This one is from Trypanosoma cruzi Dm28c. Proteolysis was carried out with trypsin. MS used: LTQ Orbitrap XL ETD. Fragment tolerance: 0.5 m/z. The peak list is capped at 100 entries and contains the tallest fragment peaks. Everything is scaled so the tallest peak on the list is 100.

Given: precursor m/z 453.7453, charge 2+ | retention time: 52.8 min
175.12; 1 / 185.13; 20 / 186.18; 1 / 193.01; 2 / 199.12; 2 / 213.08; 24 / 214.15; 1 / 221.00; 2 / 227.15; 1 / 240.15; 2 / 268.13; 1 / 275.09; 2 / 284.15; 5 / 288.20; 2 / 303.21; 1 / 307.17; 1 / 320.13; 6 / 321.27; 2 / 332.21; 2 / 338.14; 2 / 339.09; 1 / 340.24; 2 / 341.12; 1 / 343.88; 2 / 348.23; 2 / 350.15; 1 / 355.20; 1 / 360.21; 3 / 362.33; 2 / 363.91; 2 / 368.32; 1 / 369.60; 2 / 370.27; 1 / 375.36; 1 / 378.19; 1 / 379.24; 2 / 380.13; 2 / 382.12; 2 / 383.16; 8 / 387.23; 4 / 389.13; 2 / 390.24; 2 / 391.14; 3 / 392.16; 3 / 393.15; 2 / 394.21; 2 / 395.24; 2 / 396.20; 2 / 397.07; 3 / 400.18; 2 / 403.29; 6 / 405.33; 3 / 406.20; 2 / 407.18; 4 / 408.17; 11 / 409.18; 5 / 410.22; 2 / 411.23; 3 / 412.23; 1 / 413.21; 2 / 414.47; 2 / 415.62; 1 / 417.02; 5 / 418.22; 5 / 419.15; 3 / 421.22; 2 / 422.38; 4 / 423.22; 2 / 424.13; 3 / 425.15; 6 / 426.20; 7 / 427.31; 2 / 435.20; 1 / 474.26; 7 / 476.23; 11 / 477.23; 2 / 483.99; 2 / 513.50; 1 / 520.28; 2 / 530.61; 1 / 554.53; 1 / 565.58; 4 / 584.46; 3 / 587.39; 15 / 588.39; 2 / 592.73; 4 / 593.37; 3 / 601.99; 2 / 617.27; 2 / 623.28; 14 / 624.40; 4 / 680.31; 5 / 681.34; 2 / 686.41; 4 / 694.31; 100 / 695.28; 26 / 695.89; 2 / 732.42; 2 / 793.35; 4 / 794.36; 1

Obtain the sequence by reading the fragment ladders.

Precursor: m/z 453.7453; charge: 2+; neutral mass: 905.476 Da.

We read the y series from the C-terminus, starting from water plus a proton (19.018):
y(n) 476.23: +457.21 = a stretch that the mass alone does not identify
y(n) 623.28: +147.05 = F
y(n) 694.31: +71.03 = A
y(n) 793.35: +99.04 = V
Beyond the last y ion, up to the whole peptide (MH+): 113.13 = L/I

b-ion series, N-terminus onward, starting at 1.007 (a proton):
b2 213.08: +212.07 = perhaps D + P, or L/I + V (order unknown)
b3 284.15: +71.07 = A
b(n) 732.42: +448.27 = a stretch that the mass alone does not identify
From the final b ion to the full peptide (MH+, water subtracted): 156.05 = R

Joining the ladders at b 732.42 and y 476.23: 301.16 = perhaps D + W (order unknown)

Sequence with mass gaps: LVAF[gap 301.16]R. L is written for L/I.

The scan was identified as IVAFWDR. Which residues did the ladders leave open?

301.16 = WD (calculated 301.106)
Whole peptide: calculated 905.476 Da, measured 905.476.

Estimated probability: 99%
Fragment assignments: a2 at 185.13, b2 at 213.08, b3 at 284.15, a4 at 403.29, y3 at 476.23, y3 iso1 at 477.23, y4 at 623.28, y4 iso1 at 624.40, y5 at 694.31, y5 iso1 at 695.28, b6 at 732.42, y6 at 793.35, y6 iso1 at 794.36